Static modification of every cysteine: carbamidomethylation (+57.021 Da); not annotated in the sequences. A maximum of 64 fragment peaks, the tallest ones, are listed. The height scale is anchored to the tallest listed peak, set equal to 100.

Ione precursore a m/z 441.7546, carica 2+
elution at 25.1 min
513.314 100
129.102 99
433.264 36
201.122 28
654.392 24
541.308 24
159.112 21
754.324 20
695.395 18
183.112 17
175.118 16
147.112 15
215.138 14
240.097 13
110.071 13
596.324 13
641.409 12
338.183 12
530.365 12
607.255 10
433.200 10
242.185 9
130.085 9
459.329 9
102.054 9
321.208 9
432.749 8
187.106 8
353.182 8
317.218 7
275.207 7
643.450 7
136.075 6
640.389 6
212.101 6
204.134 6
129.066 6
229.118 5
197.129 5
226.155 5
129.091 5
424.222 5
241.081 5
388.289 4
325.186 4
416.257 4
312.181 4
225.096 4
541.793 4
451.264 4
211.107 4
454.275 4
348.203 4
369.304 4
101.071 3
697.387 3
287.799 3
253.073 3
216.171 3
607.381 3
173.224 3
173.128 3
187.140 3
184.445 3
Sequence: EVISHIGK (0.99)
Mods: none | Monoisotopic mass: 881.4971 Da | Bond coverage: 6 of 7 | From protein: Syntaxin-18 (STX18, Q9P2W9) | Position in protein: 55-62 | Neutral mass: 881.495 Da | Order not shown by the fragments: E1-V2
Peak identities:
102.054,a1
110.071,immonium H
129.102,y1-H2O
130.085,y1-NH3
147.112,y1
187.106,y2-NH3
201.122,a2
204.134,y2
211.107,b2-H2O
229.118,b2
317.218,y3
338.183,internal ISH
432.749,precursor-H2O++
451.264,internal ISHI
454.275,y4
541.308,y5
654.392,y6

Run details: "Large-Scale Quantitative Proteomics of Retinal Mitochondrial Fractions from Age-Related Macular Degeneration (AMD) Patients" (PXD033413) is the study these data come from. Organism: Homo sapiens. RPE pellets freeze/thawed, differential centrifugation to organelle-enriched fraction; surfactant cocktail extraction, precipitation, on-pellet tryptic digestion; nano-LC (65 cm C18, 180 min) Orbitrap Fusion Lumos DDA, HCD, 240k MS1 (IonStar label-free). Experimental condition: material: retinal pigment epithelium, organelle-enriched fraction; clinical group: no AMD (Minnesota Grading System stage 1). The proteins had been digested by trypsin. Mass spectrometer used: Orbitrap Fusion Lumos.